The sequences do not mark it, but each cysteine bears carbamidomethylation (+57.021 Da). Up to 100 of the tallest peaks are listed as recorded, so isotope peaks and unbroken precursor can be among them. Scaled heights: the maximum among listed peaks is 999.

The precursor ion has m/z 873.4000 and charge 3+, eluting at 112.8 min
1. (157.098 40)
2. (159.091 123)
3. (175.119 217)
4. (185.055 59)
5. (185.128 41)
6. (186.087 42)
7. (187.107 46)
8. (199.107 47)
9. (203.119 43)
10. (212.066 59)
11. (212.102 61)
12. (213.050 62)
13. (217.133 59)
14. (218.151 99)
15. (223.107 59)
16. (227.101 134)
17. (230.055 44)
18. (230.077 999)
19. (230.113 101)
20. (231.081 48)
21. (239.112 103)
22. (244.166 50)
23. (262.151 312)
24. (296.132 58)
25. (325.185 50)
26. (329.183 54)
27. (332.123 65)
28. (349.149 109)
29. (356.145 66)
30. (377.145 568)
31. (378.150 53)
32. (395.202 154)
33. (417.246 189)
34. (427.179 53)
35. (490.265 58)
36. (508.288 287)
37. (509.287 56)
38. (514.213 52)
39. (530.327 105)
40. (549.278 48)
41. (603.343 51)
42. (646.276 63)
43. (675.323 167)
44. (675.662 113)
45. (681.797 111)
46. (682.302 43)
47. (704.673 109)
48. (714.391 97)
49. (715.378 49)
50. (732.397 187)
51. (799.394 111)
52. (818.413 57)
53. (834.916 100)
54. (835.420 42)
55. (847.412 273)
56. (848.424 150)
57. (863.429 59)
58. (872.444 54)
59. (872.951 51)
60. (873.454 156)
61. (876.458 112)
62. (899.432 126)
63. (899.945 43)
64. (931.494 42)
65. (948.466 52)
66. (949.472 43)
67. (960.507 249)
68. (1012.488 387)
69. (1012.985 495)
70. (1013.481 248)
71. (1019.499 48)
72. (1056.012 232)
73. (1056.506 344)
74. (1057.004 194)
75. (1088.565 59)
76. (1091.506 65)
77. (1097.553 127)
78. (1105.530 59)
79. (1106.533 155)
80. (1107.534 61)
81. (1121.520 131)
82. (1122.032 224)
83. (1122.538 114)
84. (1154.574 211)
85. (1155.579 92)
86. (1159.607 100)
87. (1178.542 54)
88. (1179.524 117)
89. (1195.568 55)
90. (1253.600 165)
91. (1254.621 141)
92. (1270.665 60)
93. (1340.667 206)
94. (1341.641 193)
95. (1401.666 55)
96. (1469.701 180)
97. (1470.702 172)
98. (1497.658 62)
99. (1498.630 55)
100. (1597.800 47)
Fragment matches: 175.119 is y1, 262.151 is y2, 490.265 is y4, 603.343 is y5, 732.397 is y6, 847.412 is y7, 960.507 is y8, 1097.553 is y9, 549.278 is y9^2, 1154.574 is y10, 1340.667 is y11, 1469.701 is y12, 1597.800 is y13, 799.394 is y13^2, 834.916 is y14^2, 899.432 is y15^2, 1012.488 is y17^2, 1056.012 is y18^2, 1121.520 is y19^2, 230.077 is b2, 377.145 is b3, 714.391 is y6-H2O, 212.066 is b2-H2O, 213.050 is b2-NH3, 349.149 is a3, 199.107 is int PE-CO, 227.101 is int PE, 329.183 is int EAK, 356.145 is int PEE, 427.179 is int PEEA, 159.091 is W immonium, 231.081 is b2 isotope, 378.150 is b3 isotope, 835.420 is y14^2 isotope, 1012.985 is y17^2 isotope, 1013.481 is y17^2 2nd isotope, 1056.506 is y18^2 isotope, 1057.004 is y18^2 2nd isotope, 1155.579 is y10 isotope, 1470.702 is y12 isotope
Proposed peptides:
* DNFMSPEEAKEWGHIDEIVESR (confidence 0.99)
Modifications: none
Monoisotopic mass: 2617.1755 Da
Error: +1.0 ppm
Share of listed intensity explained: 59%
Bond coverage: 18 of 21
Source protein: ATP-dependent Clp protease proteolytic subunit (clpP, Q5LUQ0)
Protein's organism: Ruegeria pomeroyi
Stretches of unproven order: D1-N2, P6-E7, V19-E20

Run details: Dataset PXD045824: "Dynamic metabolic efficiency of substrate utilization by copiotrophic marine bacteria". Species in the dataset: Alteromonas macleodii and Ruegeria pomeroyi DSS-3. Sample conditions: strain: DSS-3; material: cells; medium: acetate. Protease: trypsin. Tandem mass spectra were obtained on Orbitrap Fusion.